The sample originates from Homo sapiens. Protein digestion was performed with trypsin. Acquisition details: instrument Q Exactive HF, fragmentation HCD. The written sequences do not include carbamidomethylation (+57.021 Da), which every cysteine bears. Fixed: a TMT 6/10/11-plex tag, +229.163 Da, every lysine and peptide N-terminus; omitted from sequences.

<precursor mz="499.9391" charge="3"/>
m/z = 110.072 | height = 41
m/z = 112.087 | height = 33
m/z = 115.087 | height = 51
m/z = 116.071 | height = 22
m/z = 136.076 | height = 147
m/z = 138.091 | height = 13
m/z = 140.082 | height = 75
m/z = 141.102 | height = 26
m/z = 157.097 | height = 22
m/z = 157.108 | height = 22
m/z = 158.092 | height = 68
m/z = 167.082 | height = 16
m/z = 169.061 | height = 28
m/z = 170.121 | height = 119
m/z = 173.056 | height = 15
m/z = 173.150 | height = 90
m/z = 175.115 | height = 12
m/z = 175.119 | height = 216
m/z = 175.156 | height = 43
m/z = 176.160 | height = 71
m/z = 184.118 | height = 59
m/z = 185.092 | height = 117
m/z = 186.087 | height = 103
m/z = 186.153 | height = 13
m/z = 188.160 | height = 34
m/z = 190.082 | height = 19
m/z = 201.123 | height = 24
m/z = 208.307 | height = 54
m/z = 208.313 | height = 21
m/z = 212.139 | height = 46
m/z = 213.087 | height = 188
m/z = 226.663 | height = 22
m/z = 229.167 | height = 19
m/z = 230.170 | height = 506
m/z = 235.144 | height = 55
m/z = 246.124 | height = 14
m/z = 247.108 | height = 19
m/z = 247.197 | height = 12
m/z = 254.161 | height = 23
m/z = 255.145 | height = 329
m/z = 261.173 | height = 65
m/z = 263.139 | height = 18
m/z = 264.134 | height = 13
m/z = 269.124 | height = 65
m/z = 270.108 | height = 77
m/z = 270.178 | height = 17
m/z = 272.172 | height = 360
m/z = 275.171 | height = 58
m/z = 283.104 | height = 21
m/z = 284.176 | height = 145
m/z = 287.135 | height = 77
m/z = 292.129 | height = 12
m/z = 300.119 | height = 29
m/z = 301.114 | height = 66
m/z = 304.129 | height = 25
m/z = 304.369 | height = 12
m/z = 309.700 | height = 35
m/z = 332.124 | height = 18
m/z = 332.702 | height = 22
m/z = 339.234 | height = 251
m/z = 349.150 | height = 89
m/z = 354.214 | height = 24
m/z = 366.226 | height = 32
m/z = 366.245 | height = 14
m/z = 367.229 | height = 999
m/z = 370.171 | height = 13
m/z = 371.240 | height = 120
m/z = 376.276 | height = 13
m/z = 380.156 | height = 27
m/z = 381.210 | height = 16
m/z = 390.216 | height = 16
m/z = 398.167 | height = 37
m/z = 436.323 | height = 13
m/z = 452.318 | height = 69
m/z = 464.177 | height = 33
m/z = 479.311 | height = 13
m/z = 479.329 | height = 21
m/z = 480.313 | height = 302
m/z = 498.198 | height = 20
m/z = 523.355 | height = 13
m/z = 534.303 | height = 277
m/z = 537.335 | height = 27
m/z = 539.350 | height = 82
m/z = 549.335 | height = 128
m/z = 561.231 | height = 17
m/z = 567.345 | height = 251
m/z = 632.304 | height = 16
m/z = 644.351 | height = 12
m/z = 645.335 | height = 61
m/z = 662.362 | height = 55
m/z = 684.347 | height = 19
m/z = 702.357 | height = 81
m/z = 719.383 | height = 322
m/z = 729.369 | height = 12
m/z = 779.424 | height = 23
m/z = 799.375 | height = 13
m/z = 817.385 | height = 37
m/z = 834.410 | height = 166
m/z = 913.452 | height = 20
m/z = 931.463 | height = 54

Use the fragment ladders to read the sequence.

Precursor m/z 499.9391, charge 3+, neutral mass 1496.795 Da.

The y ladder begins at 19.018 (water plus a proton) and is read from the C-terminus:
y1 175.119: +156.101 = R
y2 272.172: +97.053 = P
y3 371.240: +99.068 = V
y4 534.303: +163.063 = Y
y5 662.362: +128.059 = Q
y6 719.383: +57.021 = G
y7 834.410: +115.027 = D
y8 931.463: +97.053 = P
Delta mass, final y ion to intact peptide (MH+): 566.34 = a gap that this step does not resolve

From a start of one proton (1.007), the b ions read from the N-terminal end:
b1 367.229: +366.222 = H with the terminal +229.16
b2 480.313: +113.084 = L/I
b3 567.345: +87.032 = S
b5 779.424: +212.079 = a gap, perhaps D + P

The matching peptide is HLSPDGQYVPR; 1496.794 Da is its calculated mass. The masses do not tell L from I, so that choice is not read from the ladders.

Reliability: 0.99
Assignments: 367.23 = b1 | 230.17 = intact tag | 272.17 = y2 | 255.15 = y2-NH3 | 719.38 = y6 | 480.31 = b2 | 534.30 = y4 | 339.23 = a1 | 567.35 = b3 | 175.12 = y1 | 213.09 = PD internal | 834.41 = y7 | 136.08 = imm. Y | 284.18 = b3 2+ | 549.34 = b3-H2O | 371.24 = y3 | 185.09 = SP internal | 186.09 = GQ internal | 349.15 = GQY internal | 539.35 = a3 | 702.36 = y6-NH3 | 270.11 = PDG internal | 452.32 = a2 | 158.09 = y1-NH3 | 301.11 = DGQ internal | 645.34 = y5-NH3 | 184.12 = b1 2+ | 275.17 = b3-H2O 2+ | 235.14 = YV-CO internal | 662.36 = y5 | 931.46 = y8 | 110.07 = imm. H | 817.39 = y7-NH3 | 398.17 = PDGQ internal | 112.09 = imm. R-NH3 | 464.18 = DGQY internal | 300.12 = SPD internal | 354.21 = y3-NH3 | 201.12 = LS internal | 254.16 = y2-H2O | 779.42 = b5 | 332.70 = b4 2+ | 157.10 = SP-CO internal | 157.11 = y1-H2O | 913.45 = y8-H2O | 263.14 = YV internal | 561.23 = PDGQY internal | 390.22 = b5 2+ | 381.21 = b5-H2O 2+ | 167.08 = SP-H2O internal | 173.06 = DG internal | 264.13 = QY-CO internal | 292.13 = QY internal